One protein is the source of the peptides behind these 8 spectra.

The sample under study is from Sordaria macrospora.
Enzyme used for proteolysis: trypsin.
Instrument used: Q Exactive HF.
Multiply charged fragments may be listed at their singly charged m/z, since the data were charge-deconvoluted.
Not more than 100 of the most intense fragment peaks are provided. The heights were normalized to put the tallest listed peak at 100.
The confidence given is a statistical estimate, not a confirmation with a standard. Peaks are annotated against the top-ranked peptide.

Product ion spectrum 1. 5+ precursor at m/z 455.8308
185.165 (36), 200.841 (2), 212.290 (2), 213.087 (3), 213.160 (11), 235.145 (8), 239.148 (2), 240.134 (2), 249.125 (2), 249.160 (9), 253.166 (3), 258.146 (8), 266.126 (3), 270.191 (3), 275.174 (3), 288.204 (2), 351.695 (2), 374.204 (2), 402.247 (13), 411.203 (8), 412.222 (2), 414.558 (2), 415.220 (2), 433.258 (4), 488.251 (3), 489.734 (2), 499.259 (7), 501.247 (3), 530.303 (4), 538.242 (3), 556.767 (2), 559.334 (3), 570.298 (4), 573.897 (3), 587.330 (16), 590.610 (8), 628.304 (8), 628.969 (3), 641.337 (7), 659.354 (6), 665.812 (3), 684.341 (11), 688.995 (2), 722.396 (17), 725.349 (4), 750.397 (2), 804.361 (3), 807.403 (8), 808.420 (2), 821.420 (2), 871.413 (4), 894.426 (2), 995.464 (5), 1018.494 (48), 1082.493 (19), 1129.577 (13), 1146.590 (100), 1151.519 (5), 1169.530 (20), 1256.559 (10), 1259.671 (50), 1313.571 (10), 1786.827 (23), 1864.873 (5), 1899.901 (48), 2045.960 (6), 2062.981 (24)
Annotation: y2 +QK at 275.17; y4 +SH at 499.26; y5 +A at 570.30; y6 +N at 684.34; y7^2 +H at 411.20; y9 +SS at 995.46; y10 +S at 1082.49; y11 +S at 1169.53; y12 +S at 1256.56; y13 +G at 1313.57; y17 at 1786.83; y18 +L at 1899.90; y19 +Y at 2062.98; b2 +IV at 213.16; y2-17 at 258.15; y7-17 at 804.36; y11-18 at 1151.52; y19-17 at 2045.96; a2 at 185.17; internal YLR at 433.26
Proposed peptide: IVYLRPGYGSSSSSHNASHQK
Confidence in the match: near certain, 99%

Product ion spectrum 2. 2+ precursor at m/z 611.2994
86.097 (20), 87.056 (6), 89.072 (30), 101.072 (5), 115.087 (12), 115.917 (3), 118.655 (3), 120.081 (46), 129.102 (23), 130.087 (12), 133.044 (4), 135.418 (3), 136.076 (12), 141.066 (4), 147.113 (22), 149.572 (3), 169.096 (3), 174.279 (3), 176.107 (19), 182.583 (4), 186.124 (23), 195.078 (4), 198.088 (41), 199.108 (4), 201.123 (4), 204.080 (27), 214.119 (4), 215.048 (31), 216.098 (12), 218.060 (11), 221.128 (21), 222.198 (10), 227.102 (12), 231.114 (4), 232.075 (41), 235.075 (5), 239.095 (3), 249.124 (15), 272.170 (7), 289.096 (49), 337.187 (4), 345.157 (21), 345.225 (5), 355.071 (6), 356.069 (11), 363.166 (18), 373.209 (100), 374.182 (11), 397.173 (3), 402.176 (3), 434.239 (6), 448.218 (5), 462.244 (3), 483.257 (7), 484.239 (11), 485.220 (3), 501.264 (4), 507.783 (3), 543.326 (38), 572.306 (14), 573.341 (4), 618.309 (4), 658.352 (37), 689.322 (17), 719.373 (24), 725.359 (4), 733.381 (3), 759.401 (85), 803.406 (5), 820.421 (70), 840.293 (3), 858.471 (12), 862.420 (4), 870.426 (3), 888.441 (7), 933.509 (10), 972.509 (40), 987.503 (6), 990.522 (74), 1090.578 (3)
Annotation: y1 +K at 147.11; y3 +PE at 373.21; y4 +Q at 501.26; y5 +A at 572.31; y6 +F at 719.37; y7 +T at 820.42; y8 +L at 933.51; y9 +G at 990.52; b2 +AC(+57.02) at 232.08; b3 +G at 289.10; b4 +L at 402.18; y1-18 at 129.10; y1-17 at 130.09; y4-18 at 483.26; y4-17 at 484.24; y9-18 at 972.51; b5-18 at 485.22; a2 at 204.08; internal PE-28 at 199.11; internal C(+57.02)G at 218.06; internal TF-28 at 221.13; internal PE at 227.10; internal TF-18 at 231.11; internal TF at 249.12; internal TFAQ at 448.22; Imm-L/I at 86.10; Imm-Q at 101.07; Imm-F at 120.08; Imm-C(cam) at 133.04
Proposed peptide: AC(+57.02)GLTFAQPEK
Confidence in the match: near certain, 99%

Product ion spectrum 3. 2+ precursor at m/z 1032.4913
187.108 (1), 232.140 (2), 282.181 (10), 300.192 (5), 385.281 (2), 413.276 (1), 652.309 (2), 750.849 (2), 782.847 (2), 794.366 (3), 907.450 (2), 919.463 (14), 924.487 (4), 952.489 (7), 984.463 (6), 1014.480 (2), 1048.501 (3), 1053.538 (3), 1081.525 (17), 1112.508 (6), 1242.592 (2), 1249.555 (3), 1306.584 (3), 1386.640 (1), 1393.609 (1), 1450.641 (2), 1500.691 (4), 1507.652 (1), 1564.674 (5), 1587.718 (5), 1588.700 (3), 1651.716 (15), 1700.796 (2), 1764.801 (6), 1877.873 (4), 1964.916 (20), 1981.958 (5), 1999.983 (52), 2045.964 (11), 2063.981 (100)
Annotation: y2 +GR at 232.14; y6 at 652.31; y10 at 1112.51; y11 +H at 1249.56; y12 +G at 1306.58; y13 +S at 1393.61; y14 +G at 1450.64; y15 +G at 1507.65; y16 +G at 1564.67; y16^2 at 782.85; y17 +S at 1651.72; y18 +I at 1764.80; y19 +L at 1877.87; y20 +S at 1964.92; b2 +VS at 187.11; b3 +L at 300.19; b4 +I at 413.28; b11 at 952.49; b12 +E at 1081.53; y9-64 at 919.46; y10-64 at 1048.50; y12-64 at 1242.59; y14-64 at 1386.64; y16-64 at 1500.69; y16-64^2 at 750.85; y17-64 at 1587.72; y18-64 at 1700.80; b3-18 at 282.18; a4 at 385.28; a11 at 924.49; a12 at 1053.54; prec at 2063.98
Proposed peptide: VSLISGGGSGHEPSFSSM(+15.99)VGR
Confidence in the match: near certain, 99%

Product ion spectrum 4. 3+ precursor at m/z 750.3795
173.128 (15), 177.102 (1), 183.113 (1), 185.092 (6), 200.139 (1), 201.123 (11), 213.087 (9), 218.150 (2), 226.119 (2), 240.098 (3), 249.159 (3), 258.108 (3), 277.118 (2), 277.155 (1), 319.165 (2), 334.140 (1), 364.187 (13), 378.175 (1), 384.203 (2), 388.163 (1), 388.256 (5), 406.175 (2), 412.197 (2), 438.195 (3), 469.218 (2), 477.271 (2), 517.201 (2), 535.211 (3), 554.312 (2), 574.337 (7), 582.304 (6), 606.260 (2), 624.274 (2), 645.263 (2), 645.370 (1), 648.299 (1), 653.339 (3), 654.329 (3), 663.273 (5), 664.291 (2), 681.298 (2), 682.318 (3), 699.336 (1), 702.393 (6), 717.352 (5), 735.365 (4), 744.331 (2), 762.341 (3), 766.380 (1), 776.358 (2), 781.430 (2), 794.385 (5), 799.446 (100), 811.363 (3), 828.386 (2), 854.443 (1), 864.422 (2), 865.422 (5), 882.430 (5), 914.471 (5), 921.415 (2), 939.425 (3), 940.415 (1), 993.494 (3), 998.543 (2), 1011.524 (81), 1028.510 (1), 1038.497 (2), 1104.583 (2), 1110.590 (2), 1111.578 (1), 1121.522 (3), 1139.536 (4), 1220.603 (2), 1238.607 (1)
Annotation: y2 +AK at 218.15; y4 +GL at 388.26; y5 +W at 574.34; y6 +A at 645.37; y7 +G at 702.39; y8 +P at 799.45; y9 +D at 914.47; y10 +P at 1011.52; y11 +V at 1110.59; b2 +TV at 201.12; b3 +Y at 364.19; b4 +I at 477.27; b8 at 735.37; b9 +F at 882.43; b11 +EQ at 1139.54; b12 +V at 1238.61; y2-18 at 200.14; b2-18 at 183.11; b8-18 at 717.35; b9-18 at 864.42; b11-18 at 1121.52; b12-18 at 1220.60; a2 at 173.13; a9 at 854.44; internal PD-28 at 185.09; internal PD at 213.09; internal PGA at 226.12; internal EQ-18 at 240.10; internal YI-28 at 249.16; internal EQ at 258.11; internal FE at 277.12; internal YI at 277.16; internal GFE at 334.14; internal PGAW at 412.20; internal PDPGA at 438.20; internal PGAWG at 469.22; internal PGAWGL at 582.30; internal PDPGAW at 624.27
Proposed peptide: TVYIGGSGFEQVPDPGAWGLAK
Confidence in the match: near certain, 99%

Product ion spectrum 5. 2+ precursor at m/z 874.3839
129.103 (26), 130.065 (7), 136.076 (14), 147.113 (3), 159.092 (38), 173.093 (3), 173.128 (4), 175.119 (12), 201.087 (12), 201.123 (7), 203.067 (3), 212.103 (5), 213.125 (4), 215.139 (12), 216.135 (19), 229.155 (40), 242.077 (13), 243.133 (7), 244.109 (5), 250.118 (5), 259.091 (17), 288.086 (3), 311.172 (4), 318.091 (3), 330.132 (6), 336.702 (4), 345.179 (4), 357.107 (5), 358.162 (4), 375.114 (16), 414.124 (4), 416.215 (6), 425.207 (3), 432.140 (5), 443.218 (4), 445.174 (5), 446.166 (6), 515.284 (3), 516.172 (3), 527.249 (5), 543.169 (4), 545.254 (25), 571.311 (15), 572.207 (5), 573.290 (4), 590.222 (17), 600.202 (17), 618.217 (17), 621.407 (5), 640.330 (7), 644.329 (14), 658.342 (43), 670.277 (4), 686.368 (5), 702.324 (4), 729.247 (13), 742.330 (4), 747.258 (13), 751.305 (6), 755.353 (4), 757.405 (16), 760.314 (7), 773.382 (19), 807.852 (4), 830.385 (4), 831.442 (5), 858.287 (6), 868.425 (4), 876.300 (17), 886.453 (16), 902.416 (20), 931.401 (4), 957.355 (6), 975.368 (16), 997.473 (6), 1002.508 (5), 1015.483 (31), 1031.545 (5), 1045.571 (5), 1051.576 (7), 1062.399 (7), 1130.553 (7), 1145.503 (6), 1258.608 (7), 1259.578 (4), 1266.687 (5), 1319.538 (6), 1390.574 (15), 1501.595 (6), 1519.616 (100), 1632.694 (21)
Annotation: y2 +LP at 229.16; y6 at 686.37; y10 at 1130.55; b4 at 375.11; b5 +G at 432.14; b6 +W at 618.22; b7 +E at 747.26; b8 +E at 876.30; b9 +V at 975.37; b10 +S at 1062.40; b12 +KE at 1319.54; b13 +A at 1390.57; b14 +E at 1519.62; b14^2 at 760.31; b15 +L at 1632.69; b3-18 at 242.08; b4-18 at 357.11; b5-18 at 414.12; b6-18 at 600.20; b7-18 at 729.25; b8-18 at 858.29; b9-18 at 957.36; b14-18 at 1501.60; b14-18^2 at 751.31; b15-18^2 at 807.85; a6 at 590.22; internal EA-28 at 173.09; internal EA at 201.09; internal SD at 203.07; internal EL-28 at 215.14; internal SK at 216.14; internal EL at 243.13; internal GW at 244.11; internal EE at 259.09; internal SDD at 318.09; internal EAE at 330.13; internal SKE at 345.18; internal EEV at 358.16; internal SKEA at 416.22; internal WEE at 445.17; Imm-W at 159.09
Proposed peptide: GSDDGWEEVSKEAELP
Confidence in the match: near certain, 99%

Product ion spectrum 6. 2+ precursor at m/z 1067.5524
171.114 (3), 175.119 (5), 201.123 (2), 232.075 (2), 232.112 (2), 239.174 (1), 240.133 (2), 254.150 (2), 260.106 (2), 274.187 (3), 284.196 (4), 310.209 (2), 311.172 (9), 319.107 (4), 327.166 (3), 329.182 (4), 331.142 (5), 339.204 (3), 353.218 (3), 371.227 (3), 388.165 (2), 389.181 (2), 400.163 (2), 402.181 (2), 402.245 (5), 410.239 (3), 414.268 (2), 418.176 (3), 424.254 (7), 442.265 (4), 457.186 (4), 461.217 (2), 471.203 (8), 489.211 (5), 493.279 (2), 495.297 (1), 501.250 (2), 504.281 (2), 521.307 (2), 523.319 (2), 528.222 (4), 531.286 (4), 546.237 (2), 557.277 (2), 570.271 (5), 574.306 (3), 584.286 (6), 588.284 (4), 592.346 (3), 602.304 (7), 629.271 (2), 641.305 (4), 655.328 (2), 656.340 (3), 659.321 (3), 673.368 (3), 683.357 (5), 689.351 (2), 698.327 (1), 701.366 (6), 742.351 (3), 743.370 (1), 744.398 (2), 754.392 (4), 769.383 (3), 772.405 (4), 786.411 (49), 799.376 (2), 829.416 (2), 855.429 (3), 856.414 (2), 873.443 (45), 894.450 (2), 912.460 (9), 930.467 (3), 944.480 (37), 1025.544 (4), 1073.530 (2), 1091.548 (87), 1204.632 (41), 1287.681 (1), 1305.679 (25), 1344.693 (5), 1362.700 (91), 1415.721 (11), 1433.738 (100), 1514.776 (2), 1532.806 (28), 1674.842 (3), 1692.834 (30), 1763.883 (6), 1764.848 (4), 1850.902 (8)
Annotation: y1 +R at 175.12; y2 +V at 274.19; y3 +Q at 402.25; y4 +E at 531.29; y6 +SA at 689.35; y7 +P at 786.41; y8 +S at 873.44; y9 +A at 944.48; y10 +F at 1091.55; y11 +I at 1204.63; y12 +T at 1305.68; y13 +G at 1362.70; y14 +A at 1433.74; y16 +C(+57.02)V at 1692.83; y17 +A at 1763.88; y18 +S at 1850.90; b2 +GL at 171.11; b3 +L at 284.20; b4 +S at 371.23; b5 +A at 442.27; b6 +C(+57.02) at 602.30; b7 +V at 701.37; b8 +A at 772.41; b9 +G at 829.42; b10 +T at 930.47; y7-17 at 769.38; y8-18 at 855.43; y8-17 at 856.41; y10-18 at 1073.53; y12-18 at 1287.68; y13-18 at 1344.69; y14-18 at 1415.72; y16-18 at 1674.84; b4-18 at 353.22; b5-18 at 424.25; b6-18 at 584.29; b7-18 at 683.36; b8-18 at 754.39; b10-18 at 912.46; b11-18 at 1025.54; b16-18 at 1514.78; a5 at 414.27; a7 at 673.37; internal LS at 201.12; internal AC(+57.02) at 232.08; internal C(+57.02)V-28 at 232.11; internal C(+57.02)V at 260.11; internal SAC(+57.02) at 319.11; internal VAGT at 329.18; internal AC(+57.02)V at 331.14; internal C(+57.02)VAG at 388.17; internal AC(+57.02)VA at 402.18; internal SAC(+57.02)V at 418.18
Proposed peptide: GLLSAC(+57.02)VAGTIFASPSAEQVR
Confidence in the match: near certain, 99%

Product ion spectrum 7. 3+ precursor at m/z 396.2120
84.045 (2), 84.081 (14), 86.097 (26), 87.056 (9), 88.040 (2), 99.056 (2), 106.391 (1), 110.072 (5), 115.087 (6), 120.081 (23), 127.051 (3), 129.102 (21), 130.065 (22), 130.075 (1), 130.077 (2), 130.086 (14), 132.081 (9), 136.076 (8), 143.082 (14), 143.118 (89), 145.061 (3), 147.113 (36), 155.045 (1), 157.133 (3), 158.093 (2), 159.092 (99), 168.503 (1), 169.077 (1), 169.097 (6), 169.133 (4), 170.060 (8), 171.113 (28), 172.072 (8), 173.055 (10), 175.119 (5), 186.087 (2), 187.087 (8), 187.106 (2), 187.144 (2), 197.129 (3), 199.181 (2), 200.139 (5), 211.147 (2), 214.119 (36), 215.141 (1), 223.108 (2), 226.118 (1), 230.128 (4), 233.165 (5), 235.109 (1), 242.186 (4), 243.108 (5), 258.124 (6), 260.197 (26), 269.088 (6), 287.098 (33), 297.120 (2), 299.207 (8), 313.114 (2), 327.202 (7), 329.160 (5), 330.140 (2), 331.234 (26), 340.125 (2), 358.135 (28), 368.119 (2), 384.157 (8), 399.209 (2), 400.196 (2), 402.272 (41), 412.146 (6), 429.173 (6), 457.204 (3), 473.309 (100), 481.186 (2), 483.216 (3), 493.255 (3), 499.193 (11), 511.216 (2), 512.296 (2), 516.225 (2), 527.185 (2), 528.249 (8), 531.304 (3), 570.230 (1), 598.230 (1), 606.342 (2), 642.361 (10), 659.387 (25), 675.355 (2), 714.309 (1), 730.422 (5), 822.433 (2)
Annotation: y1 +K at 147.11; y2 +L at 260.20; y3 +A at 331.23; y4 +A at 402.27; y5 +A at 473.31; y6 +W at 659.39; y7 +A at 730.42; b2 +AV at 171.11; b5 +DGN at 457.20; y1-18 at 129.10; y1-17 at 130.09; y2-18 at 242.19; y6-17 at 642.36; b6-17 at 511.22; a2 at 143.12; internal AA-28 at 115.09; internal AA at 143.08; internal DG-28 at 145.06; internal NA-28 at 158.09; internal GN at 172.07; internal DG at 173.06; internal NA at 186.09; internal AAA at 214.12; internal AW-28 at 230.13; internal GNA at 243.11; internal AW at 258.12; internal DGN at 287.10; internal AAAL at 327.20; internal AWA at 329.16; internal DGNA at 358.14; internal AWAA at 400.20; Imm-K-17 at 84.08; Imm-L/I at 86.10; Imm-N at 87.06; Imm-D at 88.04; Imm-W at 159.09
Proposed peptide: AVDGNAWAAALK
Confidence in the match: near certain, 99%

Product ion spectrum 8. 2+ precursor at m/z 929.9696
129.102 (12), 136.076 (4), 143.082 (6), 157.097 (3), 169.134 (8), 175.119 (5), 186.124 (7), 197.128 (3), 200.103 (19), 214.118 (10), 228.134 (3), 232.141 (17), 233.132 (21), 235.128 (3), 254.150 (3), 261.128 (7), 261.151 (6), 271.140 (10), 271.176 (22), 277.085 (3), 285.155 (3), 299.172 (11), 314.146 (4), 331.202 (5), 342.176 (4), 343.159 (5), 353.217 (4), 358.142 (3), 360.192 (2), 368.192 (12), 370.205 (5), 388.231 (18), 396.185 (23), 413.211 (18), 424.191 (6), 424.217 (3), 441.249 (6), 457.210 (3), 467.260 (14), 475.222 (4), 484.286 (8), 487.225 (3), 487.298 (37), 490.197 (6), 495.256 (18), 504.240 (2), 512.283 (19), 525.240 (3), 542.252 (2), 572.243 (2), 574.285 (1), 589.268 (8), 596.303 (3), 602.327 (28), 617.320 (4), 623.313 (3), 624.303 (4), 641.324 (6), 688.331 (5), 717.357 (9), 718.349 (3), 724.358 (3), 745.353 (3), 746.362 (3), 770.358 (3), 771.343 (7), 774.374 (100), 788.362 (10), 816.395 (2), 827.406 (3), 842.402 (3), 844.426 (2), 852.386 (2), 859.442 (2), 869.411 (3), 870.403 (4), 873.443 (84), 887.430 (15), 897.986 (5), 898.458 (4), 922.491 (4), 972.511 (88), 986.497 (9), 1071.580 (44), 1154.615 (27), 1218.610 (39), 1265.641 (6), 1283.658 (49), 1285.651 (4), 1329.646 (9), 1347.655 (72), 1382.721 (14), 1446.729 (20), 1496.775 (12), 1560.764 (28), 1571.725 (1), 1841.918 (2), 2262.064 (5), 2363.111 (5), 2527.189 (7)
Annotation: y1 +R at 175.12; y2 +G at 232.14; y4 +GV at 388.23; y5 +V at 487.30; y6 +D at 602.33; y7 +D at 717.36; y8 +G at 774.37; y9 +V at 873.44; y10 +V at 972.51; y11 +V at 1071.58; y12 +M(+15.99) at 1218.61; y13 +E at 1347.66; y14 +V at 1446.73; y15 +N at 1560.76; b2 +AA at 143.08; b3 +G at 200.10; b4 +V at 299.17; b5 +N at 413.21; b6 +V at 512.28; b7 +E at 641.32; b8 +M(+15.99) at 788.36; b9 +V at 887.43; b10 +V at 986.50; y12-64 at 1154.62; y13-64 at 1283.66; y13-18 at 1329.65; y14-64 at 1382.72; y15-64 at 1496.78; b5-17 at 396.19; b6-17 at 495.26; b7-18 at 623.31; b7-17 at 624.30; b8-64 at 724.36; b8-18 at 770.36; b9-18 at 869.41; b9-17 at 870.40; a4 at 271.18; a6 at 484.29; internal GV-28 at 129.10; internal GV at 157.10; internal VN-28 at 186.12; internal VN at 214.12; internal AGV at 228.13; internal GVN at 271.14; internal EM(+15.99) at 277.09; internal AGVN at 342.18; internal NVE at 343.16; internal VEM(+15.99)V at 475.22; internal NVEM(+15.99) at 490.20
Proposed peptide: AAGVNVEM(+15.99)VVVGDDVGVGR
Confidence in the match: near certain, 99%

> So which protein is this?
Dihydroxyacetone kinase (SMACR_02626, A0A8S9A4M4).

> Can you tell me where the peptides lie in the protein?
IVYLRPGYGSSSSSHNASHQK (36-56), VSLISGGGSGHEPSFSSMVGR (59-79), GLLSACVAGTIFASPSAEQVR (80-100), AAGVNVEMVVVGDDVGVGR (148-166), ACGLTFAQPEK (405-415), AVDGNAWAAALK (518-529), TVYIGGSGFEQVPDPGAWGLAK (589-610), GSDDGWEEVSKEAELP (635-650).

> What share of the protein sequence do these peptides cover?
22% coverage, from 143 of 650 residues.